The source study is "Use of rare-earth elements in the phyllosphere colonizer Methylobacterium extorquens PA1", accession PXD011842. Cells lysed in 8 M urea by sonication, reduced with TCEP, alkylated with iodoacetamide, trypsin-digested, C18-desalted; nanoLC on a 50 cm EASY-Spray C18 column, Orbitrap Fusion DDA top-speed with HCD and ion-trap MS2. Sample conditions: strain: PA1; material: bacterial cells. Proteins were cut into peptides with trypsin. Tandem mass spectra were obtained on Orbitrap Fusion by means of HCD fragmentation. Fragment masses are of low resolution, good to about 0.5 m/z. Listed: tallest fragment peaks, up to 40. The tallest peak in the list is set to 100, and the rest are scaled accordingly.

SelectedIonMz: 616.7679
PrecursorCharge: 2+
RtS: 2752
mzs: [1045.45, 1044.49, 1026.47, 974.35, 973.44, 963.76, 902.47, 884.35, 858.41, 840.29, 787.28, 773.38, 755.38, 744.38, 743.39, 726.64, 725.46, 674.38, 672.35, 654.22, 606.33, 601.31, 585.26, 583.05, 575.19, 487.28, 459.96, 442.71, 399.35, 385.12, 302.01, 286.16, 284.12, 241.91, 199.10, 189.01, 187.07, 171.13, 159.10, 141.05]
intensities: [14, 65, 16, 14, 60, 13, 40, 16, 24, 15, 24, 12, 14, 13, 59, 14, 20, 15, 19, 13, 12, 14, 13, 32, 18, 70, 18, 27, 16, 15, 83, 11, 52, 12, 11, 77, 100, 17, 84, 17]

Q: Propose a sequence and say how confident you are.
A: DADPADTSEAAVA [98%]

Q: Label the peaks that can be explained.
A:
| m/z | ion |
|---|---|
| 159.10 | a2 |
| 171.13 | y2-H2O |
| 187.07 | b2 |
| 189.01 | y2 |
| 284.12 | b3-H2O |
| 302.01 | b3 |
| 399.35 | b4 |
| 585.26 | b6 |
| 755.38 | b8-H2O |
| 773.38 | b8 |
| 884.35 | b9-H2O |
| 902.47 | b9 |
| 973.44 | b10 |
| 974.35 | b10 13C |
| 1026.47 | b11-H2O |
| 1044.49 | b11 |
| 1045.45 | b11 13C |

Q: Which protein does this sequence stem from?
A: Small ribosomal subunit protein uS5 (rpsE, A9W4S3), residues 180 to 192.

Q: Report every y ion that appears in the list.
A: y2.

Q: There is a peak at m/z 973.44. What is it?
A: The signal at m/z 973.44 is annotated b10: the first 10 residues (DADPADTSEA), charge 1+.

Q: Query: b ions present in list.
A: b2, b3, b4, b6, b8, b9, b10 and b11.